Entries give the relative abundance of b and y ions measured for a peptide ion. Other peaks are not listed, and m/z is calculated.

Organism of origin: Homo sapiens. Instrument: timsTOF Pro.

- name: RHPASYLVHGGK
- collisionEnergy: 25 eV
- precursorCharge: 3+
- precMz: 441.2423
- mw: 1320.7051
• 398.215 | 271 [y4]
• 497.283 | 388 [y5]
• 549.289 | 481 [b5]
• 610.367 | 1000 [y6]
• 712.353 | 163 [b6]
• 773.430 | 357 [y7]
• 924.505 | 302 [b8]

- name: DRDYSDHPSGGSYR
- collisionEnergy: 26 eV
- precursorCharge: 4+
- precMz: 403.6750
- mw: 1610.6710
• 272.135 | 579 [b2]
• 338.182 | 890 [y2]
• 387.162 | 745 [b3]
• 425.214 | 621 [y3]
• 430.704 | 600 [y8²⁺]
• 445.175 | 710 [b7²⁺]
• 482.236 | 455 [y4]
• 537.218 | 676 [b9²⁺]
• 539.257 | 138 [y5]
• 550.226 | 786 [b4]
• 626.289 | 297 [y6]
• 637.258 | 476 [b5]
• 723.342 | 669 [y7]
• 752.285 | 1000 [b6]
• 860.401 | 310 [y8]
• 889.344 | 386 [b7]

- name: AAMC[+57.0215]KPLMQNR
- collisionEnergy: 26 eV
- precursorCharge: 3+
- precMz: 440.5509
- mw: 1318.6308
• 417.220 | 721 [y3]
• 548.261 | 775 [y4]
• 624.804 | 757 [y10²⁺]
• 661.345 | 721 [y5]
• 758.398 | 1000 [y6]
• 886.493 | 432 [y7]
• 903.425 | 775 [b8]
• 1046.523 | 216 [y8]

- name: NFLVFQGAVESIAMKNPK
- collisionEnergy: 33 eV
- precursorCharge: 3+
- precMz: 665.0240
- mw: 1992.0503
• 244.166 | 439 [y2]
• 262.119 | 412 [b2]
• 375.203 | 736 [b3]
• 474.271 | 579 [b4]
• 486.303 | 394 [y4]
• 509.273 | 772 [y9²⁺]
• 594.326 | 649 [y11²⁺]
• 617.344 | 939 [y5]
• 621.340 | 193 [b5]
• 622.837 | 1000 [y12²⁺]
• 686.866 | 710 [y13²⁺]
• 688.381 | 517 [y6]
• 749.398 | 553 [b6]
• 760.401 | 684 [y14²⁺]
• 806.420 | 456 [b7]
• 809.935 | 886 [y15²⁺]
• 866.477 | 886 [y16²⁺]
• 875.453 | 421 [b16²⁺]
• 888.497 | 368 [y8]
• 1017.540 | 377 [y9]
• 1116.608 | 544 [y10]
• 1187.645 | 237 [y11]
• 1244.667 | 184 [y12]

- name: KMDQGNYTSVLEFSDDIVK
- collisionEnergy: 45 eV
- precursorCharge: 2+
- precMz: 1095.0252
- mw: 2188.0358
• 359.265 | 777 [y3]
• 375.170 | 741 [b3]
• 474.292 | 384 [y4]
• 560.250 | 866 [b5]
• 674.293 | 464 [b6]
• 676.351 | 643 [y6]
• 823.420 | 1000 [y7]
• 837.356 | 946 [b7]
• 938.404 | 89 [b8]
• 1025.436 | 232 [b9]
• 1065.546 | 768 [y9]
• 1124.504 | 196 [b10]
• 1515.758 | 205 [y13]

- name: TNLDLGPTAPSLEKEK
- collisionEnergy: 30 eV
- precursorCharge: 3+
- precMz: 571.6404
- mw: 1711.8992
• 329.182 | 346 [b3]
• 404.250 | 662 [y3]
• 415.735 | 808 [y7²⁺]
• 444.209 | 1000 [b4]
• 451.253 | 800 [y8²⁺]
• 533.293 | 654 [y4]
• 550.303 | 469 [y10²⁺]
• 557.293 | 554 [b5]
• 578.814 | 792 [y11²⁺]
• 614.314 | 377 [b6]
• 635.356 | 938 [y12²⁺]
• 646.377 | 369 [y5]
• 692.870 | 584 [y13²⁺]
• 733.409 | 423 [y6]
• 749.412 | 461 [y14²⁺]
• 830.462 | 869 [y7]
• 901.499 | 385 [y8]
• 1099.599 | 362 [y10]
• 1156.621 | 516 [y11]

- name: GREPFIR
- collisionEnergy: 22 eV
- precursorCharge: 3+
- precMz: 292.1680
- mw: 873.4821
• 214.130 | 435 [b2]
• 288.203 | 595 [y2]
• 343.172 | 420 [b3]
• 435.271 | 634 [y3]
• 440.225 | 710 [b4]
• 532.324 | 1000 [y4]

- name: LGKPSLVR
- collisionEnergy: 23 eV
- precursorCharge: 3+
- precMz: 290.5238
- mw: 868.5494
• 274.187 | 127 [y2]
• 387.271 | 507 [y3]
• 474.303 | 479 [y4]
• 483.293 | 352 [b5]
• 571.356 | 1000 [y5]

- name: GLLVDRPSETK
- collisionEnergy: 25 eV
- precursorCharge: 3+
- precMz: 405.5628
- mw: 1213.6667
• 248.160 | 542 [y2]
• 359.198 | 410 [y6²⁺]
• 416.712 | 727 [y7²⁺]
• 466.246 | 1000 [y8²⁺]
• 522.788 | 458 [y9²⁺]
• 561.288 | 292 [y5]
• 717.389 | 99 [y6]
• 832.416 | 278 [y7]
• 931.484 | 340 [y8]

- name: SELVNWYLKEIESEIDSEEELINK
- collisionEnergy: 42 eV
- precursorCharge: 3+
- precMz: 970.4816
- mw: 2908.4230
• 217.082 | 628 [b2]
• 261.156 | 599 [y2]
• 330.166 | 1000 [b3]
• 373.208 | 533 [y6²⁺]
• 374.240 | 453 [y3]
• 429.234 | 606 [b4]
• 487.324 | 445 [y4]
• 567.303 | 730 [b9²⁺]
• 595.301 | 569 [y10²⁺]
• 616.366 | 372 [y5]
• 631.824 | 708 [b10²⁺]
• 659.822 | 562 [y11²⁺]
• 688.366 | 350 [b11²⁺]
• 729.357 | 715 [b6]
• 745.409 | 767 [y6]
• 860.925 | 613 [b14²⁺]
• 874.452 | 547 [y7]
• 892.420 | 453 [b7]
• 917.467 | 66 [b15²⁺]
• 961.484 | 161 [y8]
• 1005.504 | 307 [b8]
• 1076.511 | 438 [y9]
• 1091.044 | 175 [y18²⁺]
• 1133.599 | 146 [b9]
• 1147.539 | 511 [b19²⁺]
• 1189.595 | 423 [y10]
• 1241.105 | 431 [y20²⁺]
• 1262.642 | 380 [b10]
• 1290.639 | 358 [y21²⁺]
• 1318.637 | 234 [y11]

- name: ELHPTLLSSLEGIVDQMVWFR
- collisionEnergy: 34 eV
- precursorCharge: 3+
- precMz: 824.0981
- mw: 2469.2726
• 508.267 | 618 [y3]
• 607.335 | 573 [y4]
• 690.342 | 1000 [y11²⁺]
• 691.377 | 84 [b6]
• 695.882 | 481 [b13²⁺]
• 738.376 | 481 [y5]
• 745.417 | 145 [b14²⁺]
• 746.884 | 534 [y12²⁺]
• 891.493 | 328 [b8]
• 947.001 | 511 [y16²⁺]
• 981.461 | 412 [y7]
• 1080.530 | 611 [y8]
• 1091.609 | 634 [b10]
• 1220.652 | 275 [b11]
• 1250.635 | 69 [y10]
• 1277.674 | 450 [b12]

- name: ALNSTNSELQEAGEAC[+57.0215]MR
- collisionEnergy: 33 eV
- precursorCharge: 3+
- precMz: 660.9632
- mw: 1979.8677
• 306.159 | 403 [y2]
• 362.149 | 494 [y6²⁺]
• 386.203 | 198 [b4]
• 397.668 | 297 [y7²⁺]
• 466.190 | 535 [y3]
• 487.251 | 476 [b5]
• 526.218 | 33 [y9²⁺]
• 537.227 | 963 [y4]
• 601.294 | 289 [b6]
• 666.270 | 223 [y5]
• 688.326 | 172 [b7]
• 723.291 | 1000 [y6]
• 794.328 | 425 [y7]
• 798.343 | 289 [y14²⁺]
• 817.369 | 275 [b8]
• 923.371 | 348 [y8]
• 930.453 | 55 [b9]
• 1051.430 | 187 [y9]
• 1164.514 | 128 [y10]